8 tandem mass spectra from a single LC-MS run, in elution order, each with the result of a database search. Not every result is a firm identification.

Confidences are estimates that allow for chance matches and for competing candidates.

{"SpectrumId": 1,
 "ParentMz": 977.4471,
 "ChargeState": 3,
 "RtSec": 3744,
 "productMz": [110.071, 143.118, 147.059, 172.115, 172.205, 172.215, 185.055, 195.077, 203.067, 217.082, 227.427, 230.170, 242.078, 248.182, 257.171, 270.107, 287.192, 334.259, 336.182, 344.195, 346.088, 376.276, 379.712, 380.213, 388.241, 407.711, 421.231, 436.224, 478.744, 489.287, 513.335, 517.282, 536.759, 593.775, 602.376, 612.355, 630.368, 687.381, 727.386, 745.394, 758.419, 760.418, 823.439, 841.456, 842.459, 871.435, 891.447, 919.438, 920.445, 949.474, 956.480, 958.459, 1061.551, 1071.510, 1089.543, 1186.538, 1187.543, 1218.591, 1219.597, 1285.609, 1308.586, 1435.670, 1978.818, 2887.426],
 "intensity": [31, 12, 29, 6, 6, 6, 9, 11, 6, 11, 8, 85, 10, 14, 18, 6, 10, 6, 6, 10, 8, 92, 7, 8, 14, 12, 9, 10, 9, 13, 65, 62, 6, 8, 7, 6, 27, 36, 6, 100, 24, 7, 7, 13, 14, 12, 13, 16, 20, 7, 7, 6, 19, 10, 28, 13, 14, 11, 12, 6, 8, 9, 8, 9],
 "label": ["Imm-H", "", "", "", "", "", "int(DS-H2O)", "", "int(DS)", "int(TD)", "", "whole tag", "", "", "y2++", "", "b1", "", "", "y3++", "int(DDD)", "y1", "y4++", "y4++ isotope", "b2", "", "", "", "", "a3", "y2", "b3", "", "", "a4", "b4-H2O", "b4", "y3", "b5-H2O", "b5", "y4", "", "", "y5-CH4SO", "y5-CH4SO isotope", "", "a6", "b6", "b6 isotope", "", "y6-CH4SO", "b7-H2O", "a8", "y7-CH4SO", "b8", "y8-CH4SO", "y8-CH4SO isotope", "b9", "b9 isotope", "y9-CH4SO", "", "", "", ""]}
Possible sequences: {"[+229.1629]-GTELDC[+71.0371]GIETDSGVDDDM[+15.9949]AC[+71.0371]HK[+229.1629] via the M+3 peak": "90%"}

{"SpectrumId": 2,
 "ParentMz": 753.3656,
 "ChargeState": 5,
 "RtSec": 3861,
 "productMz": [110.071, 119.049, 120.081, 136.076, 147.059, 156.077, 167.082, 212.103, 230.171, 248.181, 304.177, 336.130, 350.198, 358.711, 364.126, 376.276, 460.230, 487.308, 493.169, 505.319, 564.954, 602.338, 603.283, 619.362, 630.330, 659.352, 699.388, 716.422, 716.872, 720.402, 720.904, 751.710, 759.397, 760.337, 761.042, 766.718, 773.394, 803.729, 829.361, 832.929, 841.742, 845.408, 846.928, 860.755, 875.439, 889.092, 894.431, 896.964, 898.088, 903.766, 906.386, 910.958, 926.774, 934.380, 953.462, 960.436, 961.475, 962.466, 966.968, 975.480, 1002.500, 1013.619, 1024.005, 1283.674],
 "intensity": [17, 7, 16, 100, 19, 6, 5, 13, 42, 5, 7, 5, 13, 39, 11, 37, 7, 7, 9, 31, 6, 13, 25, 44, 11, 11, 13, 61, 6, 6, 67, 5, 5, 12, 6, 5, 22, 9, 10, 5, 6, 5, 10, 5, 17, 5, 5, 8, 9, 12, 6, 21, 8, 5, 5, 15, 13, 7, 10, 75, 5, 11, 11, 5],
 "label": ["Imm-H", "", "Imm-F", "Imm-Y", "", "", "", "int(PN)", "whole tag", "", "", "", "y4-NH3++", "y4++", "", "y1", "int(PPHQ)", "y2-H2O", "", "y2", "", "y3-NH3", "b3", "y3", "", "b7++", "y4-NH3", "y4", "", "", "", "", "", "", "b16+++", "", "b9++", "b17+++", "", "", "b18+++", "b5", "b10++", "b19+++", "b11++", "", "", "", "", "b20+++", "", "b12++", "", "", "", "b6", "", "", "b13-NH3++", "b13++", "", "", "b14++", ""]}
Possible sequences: {"[+229.1629]-EEDLEDK[+229.1629]NNFGAEPPHQNGEC[+71.0371]YPNEK[+229.1629] via the M+1 peak": "65%", "[+229.1629]-EEDLEDK[+229.1629]NNFGAEPPHQN[+0.9840]GEC[+71.0371]YPNEK[+229.1629]": "25%"}
Deamidation and a 13C precursor both add about 1 Da.

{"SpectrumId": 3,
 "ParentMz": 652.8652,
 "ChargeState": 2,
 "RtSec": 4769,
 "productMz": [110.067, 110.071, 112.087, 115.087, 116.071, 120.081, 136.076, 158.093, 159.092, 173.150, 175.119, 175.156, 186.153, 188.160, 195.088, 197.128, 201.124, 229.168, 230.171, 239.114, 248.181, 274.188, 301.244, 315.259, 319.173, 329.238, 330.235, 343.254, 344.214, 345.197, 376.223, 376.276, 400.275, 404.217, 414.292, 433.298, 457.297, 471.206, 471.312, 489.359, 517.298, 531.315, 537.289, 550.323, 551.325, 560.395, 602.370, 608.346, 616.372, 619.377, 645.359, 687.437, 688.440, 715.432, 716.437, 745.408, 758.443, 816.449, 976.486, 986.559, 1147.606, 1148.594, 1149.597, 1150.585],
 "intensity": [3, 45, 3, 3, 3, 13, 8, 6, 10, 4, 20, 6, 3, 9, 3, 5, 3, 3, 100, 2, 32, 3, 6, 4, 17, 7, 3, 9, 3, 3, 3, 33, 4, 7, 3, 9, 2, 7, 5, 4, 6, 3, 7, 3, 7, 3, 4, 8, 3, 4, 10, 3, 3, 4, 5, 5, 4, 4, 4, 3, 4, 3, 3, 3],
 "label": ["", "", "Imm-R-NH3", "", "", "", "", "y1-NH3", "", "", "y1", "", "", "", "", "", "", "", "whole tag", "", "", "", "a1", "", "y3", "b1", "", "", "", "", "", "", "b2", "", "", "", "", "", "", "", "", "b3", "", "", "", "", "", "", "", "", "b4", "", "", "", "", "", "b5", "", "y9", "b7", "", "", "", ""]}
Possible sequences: {"(+229.16)-VAMNILN(+0.98)SGR": "98%"}
Elemental formula: C52[13C]4H98N15[15N]O17S
Precursor mass error: +2.9 ppm
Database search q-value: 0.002

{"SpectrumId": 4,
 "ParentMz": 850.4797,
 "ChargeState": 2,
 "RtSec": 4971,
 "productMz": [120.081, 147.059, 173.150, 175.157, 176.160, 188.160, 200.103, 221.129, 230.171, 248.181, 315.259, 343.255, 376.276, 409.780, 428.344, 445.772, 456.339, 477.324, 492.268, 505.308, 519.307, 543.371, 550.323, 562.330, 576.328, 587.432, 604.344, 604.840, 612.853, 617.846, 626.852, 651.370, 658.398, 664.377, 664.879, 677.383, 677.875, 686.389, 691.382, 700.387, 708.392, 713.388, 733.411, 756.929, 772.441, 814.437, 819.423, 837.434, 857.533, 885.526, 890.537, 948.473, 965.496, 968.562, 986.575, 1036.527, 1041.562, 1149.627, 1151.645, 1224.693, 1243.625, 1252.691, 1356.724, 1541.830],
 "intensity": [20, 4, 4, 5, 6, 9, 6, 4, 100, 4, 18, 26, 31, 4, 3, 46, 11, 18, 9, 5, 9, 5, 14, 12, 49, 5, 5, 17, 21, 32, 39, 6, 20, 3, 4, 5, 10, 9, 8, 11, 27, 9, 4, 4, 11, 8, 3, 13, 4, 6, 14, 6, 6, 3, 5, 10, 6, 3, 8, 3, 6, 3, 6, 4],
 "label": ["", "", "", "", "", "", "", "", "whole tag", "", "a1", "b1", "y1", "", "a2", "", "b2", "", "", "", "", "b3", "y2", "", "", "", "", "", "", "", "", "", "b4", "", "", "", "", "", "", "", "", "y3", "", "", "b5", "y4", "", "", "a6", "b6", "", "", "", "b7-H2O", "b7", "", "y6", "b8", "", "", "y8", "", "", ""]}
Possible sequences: {"[+229.1629]-IISDNLTYC[+71.0371]K[+229.1629] via the M+1 peak": "90%"}

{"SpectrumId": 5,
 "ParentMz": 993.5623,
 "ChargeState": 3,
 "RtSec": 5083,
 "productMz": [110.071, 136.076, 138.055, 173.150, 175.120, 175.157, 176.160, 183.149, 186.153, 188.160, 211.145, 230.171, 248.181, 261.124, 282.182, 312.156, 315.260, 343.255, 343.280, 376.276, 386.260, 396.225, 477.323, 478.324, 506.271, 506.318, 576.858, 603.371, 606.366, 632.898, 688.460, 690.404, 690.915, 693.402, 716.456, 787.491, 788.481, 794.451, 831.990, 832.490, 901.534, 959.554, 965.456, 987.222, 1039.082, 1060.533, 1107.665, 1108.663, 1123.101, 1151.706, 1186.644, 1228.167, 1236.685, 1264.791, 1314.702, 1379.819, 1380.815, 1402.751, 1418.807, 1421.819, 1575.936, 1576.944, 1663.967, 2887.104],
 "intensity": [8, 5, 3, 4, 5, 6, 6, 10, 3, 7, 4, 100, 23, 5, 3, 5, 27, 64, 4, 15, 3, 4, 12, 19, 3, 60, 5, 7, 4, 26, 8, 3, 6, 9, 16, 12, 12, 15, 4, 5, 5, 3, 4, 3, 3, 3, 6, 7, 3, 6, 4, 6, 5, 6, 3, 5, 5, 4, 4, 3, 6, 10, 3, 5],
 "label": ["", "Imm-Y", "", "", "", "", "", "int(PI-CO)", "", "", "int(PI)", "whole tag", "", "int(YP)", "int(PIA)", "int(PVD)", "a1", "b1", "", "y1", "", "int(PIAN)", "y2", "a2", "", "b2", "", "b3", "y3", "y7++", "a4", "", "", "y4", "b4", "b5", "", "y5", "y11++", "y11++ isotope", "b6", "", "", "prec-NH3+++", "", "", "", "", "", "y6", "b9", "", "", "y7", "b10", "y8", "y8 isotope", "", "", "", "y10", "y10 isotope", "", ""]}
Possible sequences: {"(+229.16)-LYPIANGNNQSPVDIK(+229.16)TSETK(+229.16) via the M+2 peak": "99%"}
Elemental formula: C123[13C]12H221N30[15N]3O41
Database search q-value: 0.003

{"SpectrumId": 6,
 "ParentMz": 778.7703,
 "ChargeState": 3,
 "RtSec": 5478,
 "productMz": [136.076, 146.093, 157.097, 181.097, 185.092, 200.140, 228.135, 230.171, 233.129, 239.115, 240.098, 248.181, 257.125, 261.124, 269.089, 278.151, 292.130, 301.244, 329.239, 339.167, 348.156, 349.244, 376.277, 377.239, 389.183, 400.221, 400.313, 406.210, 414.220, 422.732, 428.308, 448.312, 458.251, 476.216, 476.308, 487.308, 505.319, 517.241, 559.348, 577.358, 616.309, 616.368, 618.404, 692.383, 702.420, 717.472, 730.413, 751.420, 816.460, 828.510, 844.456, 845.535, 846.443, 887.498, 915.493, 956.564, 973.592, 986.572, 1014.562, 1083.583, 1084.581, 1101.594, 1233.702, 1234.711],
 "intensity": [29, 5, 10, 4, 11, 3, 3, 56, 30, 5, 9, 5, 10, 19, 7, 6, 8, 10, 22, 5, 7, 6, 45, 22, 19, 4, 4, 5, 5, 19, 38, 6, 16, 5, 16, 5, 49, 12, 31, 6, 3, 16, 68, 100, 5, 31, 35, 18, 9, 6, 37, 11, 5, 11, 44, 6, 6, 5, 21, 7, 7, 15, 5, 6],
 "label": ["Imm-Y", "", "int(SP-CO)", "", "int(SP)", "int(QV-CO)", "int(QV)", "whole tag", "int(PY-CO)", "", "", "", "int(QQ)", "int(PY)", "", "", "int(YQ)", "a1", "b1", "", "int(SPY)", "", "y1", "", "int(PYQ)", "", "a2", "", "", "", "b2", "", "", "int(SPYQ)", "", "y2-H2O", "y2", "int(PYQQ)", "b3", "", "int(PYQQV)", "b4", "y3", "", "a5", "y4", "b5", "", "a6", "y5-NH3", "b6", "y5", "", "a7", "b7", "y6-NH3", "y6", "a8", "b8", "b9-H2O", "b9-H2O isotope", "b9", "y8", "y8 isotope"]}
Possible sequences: {"(+229.16)-VVMGNNAVSPYQQVIEK(+229.16)": "99%"}
Elemental formula: C98[13C]8H174N24[15N]2O30S
Precursor mass error: +3.1 ppm
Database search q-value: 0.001

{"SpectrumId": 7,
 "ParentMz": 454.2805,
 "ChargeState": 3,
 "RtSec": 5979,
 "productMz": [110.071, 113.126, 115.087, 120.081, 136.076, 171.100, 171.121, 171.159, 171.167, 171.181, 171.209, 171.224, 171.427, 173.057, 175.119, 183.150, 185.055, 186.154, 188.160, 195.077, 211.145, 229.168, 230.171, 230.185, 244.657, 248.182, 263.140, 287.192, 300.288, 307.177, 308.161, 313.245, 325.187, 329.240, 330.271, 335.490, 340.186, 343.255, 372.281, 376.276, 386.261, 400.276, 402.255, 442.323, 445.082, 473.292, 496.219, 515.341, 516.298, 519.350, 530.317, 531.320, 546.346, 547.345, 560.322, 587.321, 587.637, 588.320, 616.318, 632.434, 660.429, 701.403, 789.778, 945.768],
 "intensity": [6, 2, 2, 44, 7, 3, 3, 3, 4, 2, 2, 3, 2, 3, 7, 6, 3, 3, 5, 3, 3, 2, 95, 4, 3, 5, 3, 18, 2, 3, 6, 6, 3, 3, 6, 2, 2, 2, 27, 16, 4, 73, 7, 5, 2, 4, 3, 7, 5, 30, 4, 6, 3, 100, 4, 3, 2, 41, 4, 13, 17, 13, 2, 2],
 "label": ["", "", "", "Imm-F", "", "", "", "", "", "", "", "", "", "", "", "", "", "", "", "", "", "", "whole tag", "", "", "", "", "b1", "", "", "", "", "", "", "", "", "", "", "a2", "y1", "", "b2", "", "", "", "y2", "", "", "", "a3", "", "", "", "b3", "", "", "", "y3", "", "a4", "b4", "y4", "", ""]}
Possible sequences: {"(+229.16)-GLFIIDD(-18.01)K(+229.16)": "55%", "(+229.16)-GLFIID(-18.01)DK(+229.16)": "35%"}
The doubt is over which residue is modified.

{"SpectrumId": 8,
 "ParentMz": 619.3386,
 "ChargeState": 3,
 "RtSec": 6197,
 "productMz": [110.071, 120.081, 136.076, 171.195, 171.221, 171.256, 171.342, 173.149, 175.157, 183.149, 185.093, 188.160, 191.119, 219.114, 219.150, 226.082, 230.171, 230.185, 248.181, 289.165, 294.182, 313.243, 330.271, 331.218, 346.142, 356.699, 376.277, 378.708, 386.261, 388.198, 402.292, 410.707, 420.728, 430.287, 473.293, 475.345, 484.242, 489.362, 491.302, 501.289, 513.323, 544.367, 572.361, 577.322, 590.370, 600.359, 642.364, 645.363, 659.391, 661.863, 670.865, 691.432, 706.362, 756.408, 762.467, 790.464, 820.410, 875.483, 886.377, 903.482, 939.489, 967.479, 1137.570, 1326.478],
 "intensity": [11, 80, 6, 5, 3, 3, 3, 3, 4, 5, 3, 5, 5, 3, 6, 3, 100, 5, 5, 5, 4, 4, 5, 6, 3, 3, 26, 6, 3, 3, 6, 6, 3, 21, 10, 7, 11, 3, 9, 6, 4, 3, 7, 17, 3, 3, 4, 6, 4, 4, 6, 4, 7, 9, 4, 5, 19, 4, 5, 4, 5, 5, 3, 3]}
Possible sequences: no peptide assigned

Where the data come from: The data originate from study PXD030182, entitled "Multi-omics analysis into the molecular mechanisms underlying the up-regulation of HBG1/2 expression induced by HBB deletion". Origin (species): Homo sapiens. FASP trypsin digestion, 6-plex TMT labelling, HPLC peptide fractionation, TiO2 phosphopeptide enrichment; nano-LC (EASY-nLC 1000) C18 gradient with formic acid/acetonitrile, Orbitrap Exploris 480, DDA top-15 HCD. The sample: strain: HUDEP2; material: cells; mixed conditions: wild type and HBB knockout. Digestion enzyme: trypsin. MS/MS fragmentation: HCD.